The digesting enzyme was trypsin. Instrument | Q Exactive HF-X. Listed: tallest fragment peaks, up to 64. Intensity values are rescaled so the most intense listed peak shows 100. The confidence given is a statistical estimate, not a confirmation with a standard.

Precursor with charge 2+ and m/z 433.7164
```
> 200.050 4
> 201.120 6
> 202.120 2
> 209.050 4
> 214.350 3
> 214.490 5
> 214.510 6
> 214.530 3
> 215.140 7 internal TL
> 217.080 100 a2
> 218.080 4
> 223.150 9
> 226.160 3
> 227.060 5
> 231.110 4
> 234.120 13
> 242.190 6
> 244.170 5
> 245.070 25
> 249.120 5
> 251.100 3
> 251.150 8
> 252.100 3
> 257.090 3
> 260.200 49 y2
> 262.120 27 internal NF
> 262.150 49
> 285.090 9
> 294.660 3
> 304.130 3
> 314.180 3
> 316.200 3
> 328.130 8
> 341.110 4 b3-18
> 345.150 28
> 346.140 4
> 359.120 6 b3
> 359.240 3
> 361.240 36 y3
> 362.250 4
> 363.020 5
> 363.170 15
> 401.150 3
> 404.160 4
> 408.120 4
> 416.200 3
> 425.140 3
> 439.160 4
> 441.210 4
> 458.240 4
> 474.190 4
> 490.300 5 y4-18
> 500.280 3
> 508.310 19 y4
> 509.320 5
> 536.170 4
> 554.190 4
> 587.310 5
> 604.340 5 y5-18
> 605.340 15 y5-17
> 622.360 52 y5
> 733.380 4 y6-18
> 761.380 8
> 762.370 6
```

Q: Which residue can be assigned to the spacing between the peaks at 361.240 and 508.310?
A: Observed difference: 147.070. Matching residue: phenylalanine (F). Residue mass: 147.068.

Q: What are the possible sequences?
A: DENFTLK
Est. probability: 0.90
Lower-ranked matches: none close